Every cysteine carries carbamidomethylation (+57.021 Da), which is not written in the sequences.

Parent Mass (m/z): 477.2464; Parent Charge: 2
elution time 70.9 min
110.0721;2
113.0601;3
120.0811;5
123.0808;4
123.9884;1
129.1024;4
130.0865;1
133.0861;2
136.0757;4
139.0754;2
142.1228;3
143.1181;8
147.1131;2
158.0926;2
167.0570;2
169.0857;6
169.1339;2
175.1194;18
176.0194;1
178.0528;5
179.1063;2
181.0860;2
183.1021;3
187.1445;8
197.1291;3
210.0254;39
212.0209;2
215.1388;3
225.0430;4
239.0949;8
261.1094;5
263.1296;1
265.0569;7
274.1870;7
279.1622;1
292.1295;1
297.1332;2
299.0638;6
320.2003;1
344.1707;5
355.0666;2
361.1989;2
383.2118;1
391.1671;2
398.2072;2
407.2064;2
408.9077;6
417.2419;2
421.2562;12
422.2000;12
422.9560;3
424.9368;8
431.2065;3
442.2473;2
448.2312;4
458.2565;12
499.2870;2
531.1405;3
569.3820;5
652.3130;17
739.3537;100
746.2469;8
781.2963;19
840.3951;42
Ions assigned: F immonium (120.0811), y1-NH3 (158.0926), y1 (175.1194), a2 (187.1445), b2-H2O (197.1291), b2 (215.1388), SGF internal (292.1295), y2-NH3 (344.1707), y2 (361.1989), y3-NH3 (431.2065), y3 (448.2312), y6 (739.3537), y7 (840.3951)
Ranked matches:
* LTSGFSWR (99%)
Mods: none | Molecular formula: C44H64N12O12 | Error: +1.7 ppm | Intensity explained: 43% | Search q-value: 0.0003 | Protein: NADH dehydrogenase [ubiquinone] 1 beta subcomplex subunit 7 (CHLRE_06g278188v5, Q6UKY7) | Protein positions: 42-49 | Precursor neutral mass: 952.478 Da

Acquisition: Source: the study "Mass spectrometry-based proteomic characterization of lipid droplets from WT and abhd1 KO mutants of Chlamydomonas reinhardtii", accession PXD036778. Biological source: Chlamydomonas reinhardtii. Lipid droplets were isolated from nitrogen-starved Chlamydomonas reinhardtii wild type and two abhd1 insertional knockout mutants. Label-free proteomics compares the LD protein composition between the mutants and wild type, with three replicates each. The sample: material: isolated lipid droplets; treatment: nitrogen starvation; genotype: abhd1-2 knockout. Proteins were cut into peptides with trypsin. These spectra were measured on Q Exactive HF.